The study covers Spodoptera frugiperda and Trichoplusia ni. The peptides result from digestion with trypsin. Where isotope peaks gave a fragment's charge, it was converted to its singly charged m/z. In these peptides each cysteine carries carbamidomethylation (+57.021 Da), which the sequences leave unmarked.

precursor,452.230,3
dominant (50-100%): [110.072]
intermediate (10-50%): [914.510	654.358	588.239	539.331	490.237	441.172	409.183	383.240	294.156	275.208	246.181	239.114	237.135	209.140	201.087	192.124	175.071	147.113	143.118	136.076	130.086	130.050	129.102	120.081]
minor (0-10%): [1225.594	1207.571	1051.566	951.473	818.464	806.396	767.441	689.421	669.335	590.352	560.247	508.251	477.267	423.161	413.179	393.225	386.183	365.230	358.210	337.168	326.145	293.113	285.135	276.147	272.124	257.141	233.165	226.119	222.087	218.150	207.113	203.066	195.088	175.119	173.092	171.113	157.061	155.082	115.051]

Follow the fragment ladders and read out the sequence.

At charge 3+, a precursor m/z of 452.230 gives a neutral mass of 1353.668 Da.

Reading from the C-terminal end, the y series starts at water plus a proton (19.018):
y1 147.113: +128.095 = K
y2 246.181: +99.068 = V
y3 383.240: +137.059 = H
y? 539.331: +156.091 = tentatively R, or G + V, order unknown
y? 654.358: +115.027 = D
y? 767.441: +113.083 = L/I
y? 914.510: +147.069 = F
y? 1051.566: +137.056 = H
MH+ minus the last y ion: 303.11 = residues not identified by this step

b series from the N-terminal end, starting value H+ (1.007):
b2 203.066: +202.059 = tentatively A + M, or D + S, order unknown
b4 441.172: +238.106 = tentatively H + T, order unknown
b5 588.239: +147.067 = F

From b 203.066, y 1051.566 and the neutral mass: 101.05 = T

So far the sequence reads {202.059}THFLD{156.091}HVK, with masses in place of the unread parts. L is written for L/I.

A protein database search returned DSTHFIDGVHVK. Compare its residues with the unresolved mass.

202.059 Da is DS, whose residues add up to 202.059.
156.091 Da is GV, whose residues add up to 156.090.
Calculated mass 1353.668 Da; observed 1353.668 Da.

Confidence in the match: 0.99
Assignments:
y1: 147.113
y2: 246.181
y3: 383.240
y3 2+: 192.124
y5: 539.331
y6: 654.358
y7: 767.441
y8: 914.510
y9: 1051.566
b2: 203.066
b4: 441.172
b5: 588.239
y1-H2O: 129.102
y1-NH3: 130.086
y3-H2O: 365.230
b4-H2O: 423.161
a2: 175.071
a4: 413.179
a5: 560.247
int. VH-CO: 209.140
int. VH: 237.135
int. TH: 239.114
int. HF-CO: 257.141
int. DGV: 272.124
int. HF: 285.135
int. GVH: 294.156
int. STH: 326.145
int. THF: 386.183
int. GVHV: 393.225
int. DGVH: 409.183
imm H: 110.072
imm F: 120.081